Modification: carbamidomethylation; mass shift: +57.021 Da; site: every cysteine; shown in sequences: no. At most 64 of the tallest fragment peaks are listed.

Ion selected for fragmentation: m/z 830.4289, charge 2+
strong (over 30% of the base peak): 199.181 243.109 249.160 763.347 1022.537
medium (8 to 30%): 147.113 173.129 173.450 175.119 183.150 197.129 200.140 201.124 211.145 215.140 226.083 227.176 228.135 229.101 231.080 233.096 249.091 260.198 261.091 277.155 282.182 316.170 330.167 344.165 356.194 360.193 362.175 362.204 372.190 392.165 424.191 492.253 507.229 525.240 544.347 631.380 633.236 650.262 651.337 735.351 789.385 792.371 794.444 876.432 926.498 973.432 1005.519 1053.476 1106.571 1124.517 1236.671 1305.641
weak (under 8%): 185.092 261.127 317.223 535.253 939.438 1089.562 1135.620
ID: YLM(ox)TLPMYSGNILK
Certainty: very high
Chemical formula: C76H122N16O21S2 | Theoretical neutral mass: 1658.8412 Da | Error: +1.2 ppm | Explained intensity: 39% | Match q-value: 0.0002 | Measured neutral mass: 1658.843 Da | Residues the ladder does not order: Y1-L2, P6-M7, G10-I12
Peak assignments: 147.113 is y1 | 260.198 is y2 | 544.347 is y5 | 631.380 is y6 | 794.444 is y7 | 1022.537 is y9 | 1135.620 is y10 | 1236.671 is y11 | 277.155 is b2 | 424.191 is b3 | 525.240 is b4 | 1005.519 is y9-17 | 360.193 is b3-64 | 507.229 is b4-18 | 249.160 is a2 | 344.165 is internal LM(ox)T-18 | 362.175 is internal LM(ox)T | 372.190 is internal SGNI | 392.165 is internal PMY | 650.262 is internal PMYSGN
Likely co-fragmented peptide: NQISEYFKDEFLK [z=2] - 243.109 is b2 | 356.194 is b3 | 651.337 is y5 | 926.498 is y7 | 1089.562 is y8 | 1305.641 is y10

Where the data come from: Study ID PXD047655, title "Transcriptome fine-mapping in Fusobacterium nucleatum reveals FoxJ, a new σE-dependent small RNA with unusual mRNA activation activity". The sample was sourced from Fusobacterium nucleatum subsp. nucleatum ATCC 23726. Recorded for this sample: strain: ATCC 23726; material: cells; genome: NZ_CP028109.1. For digestion, trypsin was used. The instrument was Orbitrap Fusion, and the fragmentation method was HCD.